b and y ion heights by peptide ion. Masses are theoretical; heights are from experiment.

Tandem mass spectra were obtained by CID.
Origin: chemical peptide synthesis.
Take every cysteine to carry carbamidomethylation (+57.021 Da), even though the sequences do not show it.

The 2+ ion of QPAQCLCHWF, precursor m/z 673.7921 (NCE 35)
<pre>
'226.119': 0.02 "b2"
'297.156': 0.09 "b3"
'352.166': 0.19 "y2"
'425.214': 0.11 "b4"
'489.224': 0.90 "y3"
'498.213': 0.04 "b8 2+"
'525.718': 0.52 "y7 2+"
'561.236': 0.44 "y8 2+"
'585.245': 0.02 "b5"
'591.253': 0.53 "b9 2+"
'609.763': 0.08 "y9 2+"
'649.255': 1.00 "y4"
'698.329': 0.14 "b6"
'762.339': 0.54 "y5"
'858.360': 0.05 "b7"
'922.370': 0.75 "y6"
'995.419': 0.09 "b8"
'1050.428': 0.06 "y7"
'1121.466': 0.08 "y8"
'1181.498': 0.01 "b9"
'1218.518': 0.01 "y9"
</pre>

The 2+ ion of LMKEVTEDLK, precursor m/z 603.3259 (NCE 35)
<pre>
'245.132': 0.05 "b2"
'260.197': 0.51 "y2"
'301.173': 0.01 "b5 2+"
'303.161': 0.02 "y5 2+"
'373.227': 0.05 "b3"
'375.224': 0.09 "y3"
'416.218': 0.02 "b7 2+"
'417.216': 0.01 "y7 2+"
'473.731': 0.04 "b8 2+"
'481.264': 1.00 "y8 2+"
'502.269': 0.24 "b4"
'504.266': 0.06 "y4"
'530.273': 0.02 "b9 2+"
'546.784': 0.38 "y9 2+"
'702.385': 0.22 "b6"
'704.383': 0.40 "y6"
'831.428': 0.08 "b7"
'833.425': 0.77 "y7"
'946.455': 0.78 "b8"
'961.520': 0.49 "y8"
'1059.539': 0.11 "b9"
'1092.561': 0.02 "y9"
</pre>

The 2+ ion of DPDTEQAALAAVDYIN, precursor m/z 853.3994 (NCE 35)
<pre>
'246.145': 0.03 "y2"
'328.114': 0.01 "b3"
'409.208': 0.04 "y3"
'429.162': 0.01 "b4"
'524.235': 0.33 "y4"
'558.204': 0.04 "b5"
'623.304': 0.30 "y5"
'686.263': 0.08 "b6"
'694.341': 0.53 "y6"
'757.300': 0.10 "b7"
'765.378': 0.61 "y7"
'828.337': 0.27 "b8"
'878.462': 0.24 "y8"
'941.421': 0.76 "b9"
'949.499': 0.07 "y9"
'1012.458': 0.80 "b10"
'1020.536': 0.05 "y10"
'1083.495': 0.51 "b11"
'1148.595': 0.04 "y11"
'1182.564': 1.00 "b12"
'1277.637': 0.02 "y12"
'1297.591': 0.14 "b13"
'1378.685': 0.01 "y13"
'1460.654': 0.18 "b14"
'1573.738': 0.03 "b15"
</pre>

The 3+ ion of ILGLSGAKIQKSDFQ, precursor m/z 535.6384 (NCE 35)
<pre>
'227.175': 0.06 "b2"
'284.197': 0.02 "b3"
'294.145': 0.01 "y2"
'376.682': 0.01 "y6 2+"
'397.281': 0.02 "b4"
'409.172': 0.01 "y3"
'427.279': 0.01 "b9 2+"
'433.224': 0.01 "y7 2+"
'484.313': 0.01 "b5"
'491.308': 0.01 "b10 2+"
'496.204': 0.01 "y4"
'497.272': 0.01 "y8 2+"
'541.334': 0.01 "b6"
'555.356': 0.01 "b11 2+"
'561.301': 0.08 "y10 2+"
'598.872': 0.01 "b12 2+"
'604.817': 0.14 "y11 2+"
'612.372': 0.01 "b7"
'624.299': 0.01 "y5"
'656.385': 0.01 "b13 2+"
'661.359': 0.03 "y12 2+"
'689.870': 1.00 "y13 2+"
'729.919': 0.03 "b14 2+"
'740.466': 0.01 "b8"
'746.412': 0.10 "y14 2+"
'752.357': 0.01 "y6"
'853.551': 0.01 "b9"
'865.441': 0.01 "y7"
'981.609': 0.01 "b10"
'1064.573': 0.01 "y9"
'1121.595': 0.01 "y10"
</pre>

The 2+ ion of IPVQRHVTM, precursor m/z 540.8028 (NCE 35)
<pre>
'211.144': 0.03 "b2"
'244.120': 0.01 "y4 2+"
'251.106': 0.08 "y2"
'310.213': 0.03 "b3"
'322.171': 0.01 "y5 2+"
'350.174': 0.02 "y3"
'366.219': 0.14 "b6 2+"
'386.200': 0.01 "y6 2+"
'415.753': 0.30 "b7 2+"
'435.734': 0.11 "y7 2+"
'438.271': 0.04 "b4"
'466.277': 0.45 "b8 2+"
'484.261': 1.00 "y8 2+"
'487.233': 0.05 "y4"
'594.372': 0.04 "b5"
'643.334': 0.13 "y5"
'731.431': 0.07 "b6"
'771.393': 0.08 "y6"
'830.500': 0.11 "b7"
'870.461': 0.08 "y7"
'931.547': 0.03 "b8"
'967.514': 0.03 "y8"
</pre>

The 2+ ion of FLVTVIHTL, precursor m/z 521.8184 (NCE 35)
<pre>
'233.150': 0.53 "y2"
'242.150': 0.03 "y4 2+"
'261.160': 0.62 "b2"
'342.208': 0.06 "y6 2+"
'360.228': 0.21 "b3"
'370.208': 0.12 "y3"
'391.742': 0.10 "y7 2+"
'405.747': 0.02 "b7 2+"
'456.271': 0.58 "b8 2+"
'461.276': 0.10 "b4"
'483.293': 0.47 "y4"
'560.344': 0.19 "b5"
'582.361': 0.14 "y5"
'673.428': 0.05 "b6"
'683.409': 0.63 "y6"
'782.477': 1.00 "y7"
'810.487': 0.10 "b7"
'895.561': 0.03 "y8"
'911.535': 0.10 "b8"
</pre>

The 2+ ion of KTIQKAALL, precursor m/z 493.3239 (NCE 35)
<pre>
'230.150': 0.10 "b2"
'236.150': 0.01 "b4 2+"
'245.186': 0.21 "y2"
'258.181': 0.01 "y5 2+"
'300.197': 0.01 "b5 2+"
'316.223': 0.02 "y3"
'322.211': 0.01 "y6 2+"
'335.716': 0.03 "b6 2+"
'343.234': 0.12 "b3"
'371.235': 0.06 "b7 2+"
'378.753': 0.02 "y7 2+"
'387.260': 0.02 "y4"
'427.777': 1.00 "b8 2+"
'429.276': 0.04 "y8 2+"
'471.293': 0.27 "b4"
'515.355': 0.14 "y5"
'599.388': 0.16 "b5"
'643.414': 0.15 "y6"
'670.425': 0.16 "b6"
'741.462': 0.33 "b7"
'756.498': 0.38 "y7"
'854.546': 0.10 "b8"
'857.545': 0.85 "y8"
</pre>

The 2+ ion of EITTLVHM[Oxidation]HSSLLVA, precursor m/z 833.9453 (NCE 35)
<pre>
'243.134': 0.01 "b2"
'302.207': 0.01 "y3"
'344.182': 0.01 "b3"
'363.711': 0.01 "y7 2+"
'415.292': 0.05 "y4"
'437.229': 0.01 "y8 2+"
'445.229': 0.02 "b4"
'471.242': 0.01 "b8 2+"
'502.324': 0.06 "y5"
'555.292': 0.01 "y10 2+"
'558.313': 0.06 "b5"
'589.356': 0.03 "y6"
'626.803': 0.05 "b11 2+"
'657.382': 0.05 "b6"
'662.358': 0.03 "y12 2+"
'683.345': 0.26 "b12 2+"
'712.882': 0.02 "y13 2+"
'726.414': 0.19 "y7"
'739.887': 0.69 "b13 2+"
'769.424': 0.15 "y14 2+"
'789.421': 1.00 "b14 2+"
'794.441': 0.07 "b7"
'873.450': 0.02 "y8"
'1010.509': 0.05 "y9"
'1078.535': 0.03 "b9"
'1109.577': 0.03 "y10"
'1165.567': 0.01 "b10"
'1222.661': 0.01 "y11"
'1252.599': 0.29 "b11"
'1323.709': 0.01 "y12"
'1365.683': 0.01 "b12"
'1478.767': 0.01 "b13"
</pre>

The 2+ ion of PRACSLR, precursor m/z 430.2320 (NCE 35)
<pre>
'175.119': 0.65 "y1"
'243.118': 0.13 "b4 2+"
'254.161': 0.32 "b2"
'268.136': 0.02 "y4 2+"
'286.634': 0.14 "b5 2+"
'288.203': 0.12 "y2"
'325.198': 0.04 "b3"
'343.176': 0.07 "b6 2+"
'375.235': 0.17 "y3"
'381.706': 0.33 "y6 2+"
'485.229': 0.23 "b4"
'535.266': 0.18 "y4"
'572.261': 0.23 "b5"
'606.303': 1.00 "y5"
'685.345': 0.88 "b6"
'762.404': 0.02 "y6"
</pre>

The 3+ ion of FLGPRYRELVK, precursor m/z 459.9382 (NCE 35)
<pre>
'147.113': 0.04 "y1"
'246.181': 0.01 "y2"
'261.160': 0.05 "b2"
'318.181': 0.01 "b3"
'322.708': 0.01 "y5 2+"
'359.265': 0.01 "y3"
'367.703': 0.01 "b6 2+"
'404.240': 0.01 "y6 2+"
'445.753': 0.01 "b7 2+"
'488.308': 0.01 "y4"
'510.275': 0.06 "b8 2+"
'530.817': 0.03 "y8 2+"
'559.327': 0.62 "y9 2+"
'566.817': 0.14 "b9 2+"
'571.335': 0.01 "b5"
'616.351': 1.00 "b10 2+"
'644.409': 0.01 "y5"
'807.472': 0.01 "y6"
'890.500': 0.01 "b7"
'1132.626': 0.01 "b9"
</pre>

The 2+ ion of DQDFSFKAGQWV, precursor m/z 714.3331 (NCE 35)
<pre>
'244.093': 0.11 "b2"
'304.166': 0.17 "y2"
'359.120': 0.18 "b3"
'418.227': 0.01 "y7 2+"
'432.224': 0.02 "y3"
'470.214': 0.05 "b8 2+"
'489.246': 0.11 "y4"
'506.188': 0.13 "b4"
'535.277': 0.02 "y9 2+"
'560.283': 0.15 "y5"
'562.754': 0.07 "b10 2+"
'592.790': 0.11 "y10 2+"
'593.220': 0.14 "b5"
'655.794': 1.00 "b11 2+"
'656.820': 0.78 "y11 2+"
'688.378': 0.41 "y6"
'740.289': 0.16 "b6"
'835.446': 0.31 "y7"
'868.384': 0.11 "b7"
'922.478': 0.55 "y8"
'939.421': 0.14 "b8"
'996.442': 0.07 "b9"
'1069.547': 0.16 "y9"
'1124.501': 0.38 "b10"
'1184.573': 0.22 "y10"
'1310.580': 0.03 "b11"
'1312.632': 0.01 "y11"
</pre>

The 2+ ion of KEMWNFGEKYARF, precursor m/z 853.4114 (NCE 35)
<pre>
'258.145': 0.02 "b2"
'322.187': 0.05 "y2"
'389.185': 0.08 "b3"
'393.224': 0.11 "y3"
'407.216': 0.01 "y6 2+"
'418.692': 0.01 "b6 2+"
'435.727': 0.03 "y7 2+"
'447.202': 0.03 "b7 2+"
'509.261': 0.02 "y8 2+"
'556.288': 0.39 "y4"
'566.283': 0.09 "y9 2+"
'575.265': 0.11 "b4"
'657.303': 0.01 "b10 2+"
'659.322': 0.18 "y10 2+"
'684.383': 0.51 "y5"
'689.308': 0.26 "b5"
'692.821': 0.03 "b11 2+"
'724.843': 1.00 "y11 2+"
'770.872': 0.61 "b12 2+"
'789.364': 0.87 "y12 2+"
'813.425': 0.17 "y6"
'836.376': 0.54 "b6"
'870.447': 0.64 "y7"
'893.397': 0.06 "b7"
'1017.515': 0.70 "y8"
'1022.440': 0.20 "b8"
'1131.558': 0.65 "y9"
'1150.535': 0.16 "b9"
'1313.598': 0.06 "b10"
'1317.637': 0.37 "y10"
'1384.635': 0.06 "b11"
'1448.678': 0.36 "y11"
'1540.737': 0.01 "b12"
'1577.721': 0.08 "y12"
</pre>

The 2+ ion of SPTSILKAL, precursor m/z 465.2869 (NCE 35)
<pre>
'132.102': 0.03 "y1"
'185.092': 0.20 "b2"
'203.139': 0.20 "y2"
'222.663': 0.01 "y4 2+"
'279.205': 0.03 "y5 2+"
'286.140': 0.06 "b3"
'322.721': 0.02 "y6 2+"
'331.234': 0.26 "y3"
'364.221': 1.00 "b7 2+"
'373.172': 0.26 "b4"
'373.245': 0.26 "y7 2+"
'399.740': 0.35 "b8 2+"
'421.771': 0.36 "y8 2+"
'444.318': 0.59 "y4"
'486.256': 0.14 "b5"
'557.402': 0.32 "y5"
'599.340': 0.22 "b6"
'644.434': 0.39 "y6"
'727.435': 0.37 "b7"
'745.482': 0.31 "y7"
'798.472': 0.34 "b8"
'842.535': 0.01 "y8"
</pre>

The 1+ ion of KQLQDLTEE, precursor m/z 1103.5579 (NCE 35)
<pre>
'370.245': 0.05 "b3"
'378.151': 0.01 "y3"
'491.235': 0.01 "y4"
'498.303': 0.07 "b4"
'606.262': 0.02 "y5"
'613.330': 0.36 "b5"
'726.414': 0.46 "b6"
'734.320': 0.07 "y6"
'827.462': 0.46 "b7"
'847.404': 0.13 "y7"
'956.505': 1.00 "b8"
'975.463': 0.10 "y8"
</pre>